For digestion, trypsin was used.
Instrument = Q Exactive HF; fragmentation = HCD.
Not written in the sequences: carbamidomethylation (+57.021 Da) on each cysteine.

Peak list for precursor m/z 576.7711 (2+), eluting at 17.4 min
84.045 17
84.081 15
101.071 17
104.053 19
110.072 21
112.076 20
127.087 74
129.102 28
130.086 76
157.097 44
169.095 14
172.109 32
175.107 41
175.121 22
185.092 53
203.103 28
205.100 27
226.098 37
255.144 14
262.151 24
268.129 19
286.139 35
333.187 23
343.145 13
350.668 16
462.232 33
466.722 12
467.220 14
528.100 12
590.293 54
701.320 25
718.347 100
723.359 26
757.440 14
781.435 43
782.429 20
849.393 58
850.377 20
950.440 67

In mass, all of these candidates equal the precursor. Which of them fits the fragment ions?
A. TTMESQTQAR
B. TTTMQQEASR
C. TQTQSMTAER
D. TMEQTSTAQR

B - TTTMQQEASR. Matched fragment ions of the b and y series: 3 for A, 9 for B, 2 for C and 2 for D.

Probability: 0.99
Matched peaks:
* 84.045 = imm(E-H2O)
* 101.071 = imm(Q)
* 104.053 = imm(M)
* 175.107 = a2+
* 175.121 = y1+
* 185.092 = b2-H2O+
* 203.103 = b2+
* 262.151 = y2+
* 286.139 = b3-H2O+
* 333.187 = y3+
* 350.668 = y6-H2O++
* 462.232 = y4+
* 466.722 = y8-H2O++
* 467.220 = y8-H2O++ isotope
* 590.293 = y5+
* 701.320 = y6-NH3+
* 718.347 = y6+
* 849.393 = y7+
* 950.440 = y8+